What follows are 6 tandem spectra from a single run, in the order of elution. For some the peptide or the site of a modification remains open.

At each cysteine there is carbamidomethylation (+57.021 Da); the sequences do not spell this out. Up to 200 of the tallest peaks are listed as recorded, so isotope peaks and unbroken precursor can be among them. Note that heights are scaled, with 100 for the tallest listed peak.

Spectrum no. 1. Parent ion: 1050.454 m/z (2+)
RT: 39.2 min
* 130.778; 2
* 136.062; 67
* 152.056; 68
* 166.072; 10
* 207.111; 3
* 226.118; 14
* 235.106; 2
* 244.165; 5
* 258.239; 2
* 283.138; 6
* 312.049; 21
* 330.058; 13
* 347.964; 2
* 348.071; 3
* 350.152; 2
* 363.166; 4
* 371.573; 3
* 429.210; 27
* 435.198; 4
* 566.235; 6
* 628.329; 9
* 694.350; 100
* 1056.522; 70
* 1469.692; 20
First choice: YAQTS(ph)PQGMPQHPPAPQGQ (favoured) or YAQT(ph)SPQGMPQHPPAPQGQ (outside chance)
Labelled peaks, assuming the first: 429.210 = y_4, 694.350 = y_7, 1056.522 = y_10, 1469.692 = y_14, 235.106 = b_2, 363.166 = b_3, 207.111 = a_2, 226.118 = internal-PQ, 283.138 = internal-PQG

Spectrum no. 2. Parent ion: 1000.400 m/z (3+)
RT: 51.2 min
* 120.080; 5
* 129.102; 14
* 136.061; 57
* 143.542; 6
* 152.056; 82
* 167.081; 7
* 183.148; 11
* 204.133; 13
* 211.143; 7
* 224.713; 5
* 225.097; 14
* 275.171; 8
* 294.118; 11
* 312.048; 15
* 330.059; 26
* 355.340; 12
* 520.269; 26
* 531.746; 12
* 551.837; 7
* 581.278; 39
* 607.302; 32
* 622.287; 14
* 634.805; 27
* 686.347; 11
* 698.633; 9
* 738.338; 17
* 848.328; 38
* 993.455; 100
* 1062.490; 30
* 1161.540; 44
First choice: SHS(ph)TGGLQDTGNQS(ph)PLVS(ph)PSAMSSSAAGK (favoured) or SHST(ph)GGLQDTGNQS(ph)PLVS(ph)PSAMSSSAAGK (outside chance) or SHS(ph)TGGLQDT(ph)GNQSPLVS(ph)PSAMSSSAAGK (outside chance)
Labelled peaks, assuming the first: 204.133 = y_2, 275.171 = y_3, 520.269 = y_6, 607.302 = y_7, 738.338 = y_8, 993.455 = y_11, 225.097 = b_2, 848.328 = b_8, 129.102 = y_1-18, 1062.490 = y_12-98, 531.746 = y_12-98^2, 1161.540 = y_13-98, 581.278 = y_13-98^2, 686.347 = y_15-98^2, 294.118 = b_3-98, 622.287 = b_7-98, 183.148 = internal-PL-28, 211.143 = internal-PL

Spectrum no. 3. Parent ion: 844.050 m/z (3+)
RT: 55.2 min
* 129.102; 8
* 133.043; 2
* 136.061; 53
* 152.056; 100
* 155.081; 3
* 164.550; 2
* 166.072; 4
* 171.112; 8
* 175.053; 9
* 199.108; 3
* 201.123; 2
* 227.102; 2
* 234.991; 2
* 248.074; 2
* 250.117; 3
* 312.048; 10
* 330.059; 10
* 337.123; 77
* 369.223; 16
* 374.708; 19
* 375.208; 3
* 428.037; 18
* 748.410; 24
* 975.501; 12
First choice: TPPDTTFPEPTCLS(ph)ASPPNAPPR (outside chance)
Labelled peaks: 369.223 = y_3, 748.410 = y_7, 374.708 = y_7^2, 199.108 = b_2, 975.501 = y_10-98, 171.112 = a_2, 133.043 = imm. C(cam), 375.208 = y_7^2 13C

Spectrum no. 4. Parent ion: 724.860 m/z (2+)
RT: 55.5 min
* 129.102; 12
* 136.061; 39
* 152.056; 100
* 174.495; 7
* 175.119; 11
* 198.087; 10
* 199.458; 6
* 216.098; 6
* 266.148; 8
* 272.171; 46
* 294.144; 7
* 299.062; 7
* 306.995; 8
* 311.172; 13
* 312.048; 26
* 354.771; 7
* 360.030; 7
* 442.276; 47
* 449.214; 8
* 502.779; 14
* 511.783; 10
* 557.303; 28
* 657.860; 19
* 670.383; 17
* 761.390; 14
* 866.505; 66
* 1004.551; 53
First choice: QSISS(ph)PVLDAVPR (favoured) or QSIS(ph)SPVLDAVPR (outside chance)
Labelled peaks, assuming the first: 175.119 = y_1, 272.171 = y_2, 442.276 = y_4, 557.303 = y_5, 670.383 = y_6, 866.505 = y_8, 216.098 = b_2, 511.783 = y_10-98^2, 198.087 = b_2-18, 311.172 = b_3-18

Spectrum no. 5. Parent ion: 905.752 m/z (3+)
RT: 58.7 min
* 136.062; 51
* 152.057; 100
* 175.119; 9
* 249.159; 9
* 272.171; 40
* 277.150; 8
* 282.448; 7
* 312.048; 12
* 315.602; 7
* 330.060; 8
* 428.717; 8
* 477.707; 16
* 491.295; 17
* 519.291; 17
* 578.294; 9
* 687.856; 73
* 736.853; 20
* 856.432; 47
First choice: ETIQGTGSWGPEPPGPGIPPAY(ph)SSPR (outside chance)
Labelled peaks: 175.119 = y_1, 272.171 = y_2, 477.707 = y_8^2, 736.853 = y_14^2

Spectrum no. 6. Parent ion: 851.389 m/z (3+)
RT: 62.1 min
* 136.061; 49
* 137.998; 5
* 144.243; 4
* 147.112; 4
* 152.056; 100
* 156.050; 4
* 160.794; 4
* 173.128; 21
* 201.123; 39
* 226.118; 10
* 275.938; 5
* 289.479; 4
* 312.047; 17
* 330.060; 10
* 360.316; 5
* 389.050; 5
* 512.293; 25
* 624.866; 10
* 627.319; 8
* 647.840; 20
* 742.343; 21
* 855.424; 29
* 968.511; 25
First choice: SLLPS(ph)GSYEEDPQTILDDHLSR (uncertain) or SLLPSGS(ph)YEEDPQTILDDHLSR (outside chance) or SLLPSGSY(ph)EEDPQTILDDHLSR (outside chance)
Labelled peaks, assuming the first: 512.293 = y_4, 627.319 = y_5, 742.343 = y_6, 855.424 = y_7, 968.511 = y_8, 647.840 = y_11^2, 201.123 = b_2, 173.128 = a_2, 226.118 = internal-PQ

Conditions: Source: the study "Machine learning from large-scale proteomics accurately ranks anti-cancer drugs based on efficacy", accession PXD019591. Sample: Homo sapiens. Experimental condition: material: cancer cell line. Proteolysis was carried out with trypsin. The spectra were recorded on Q Exactive Plus.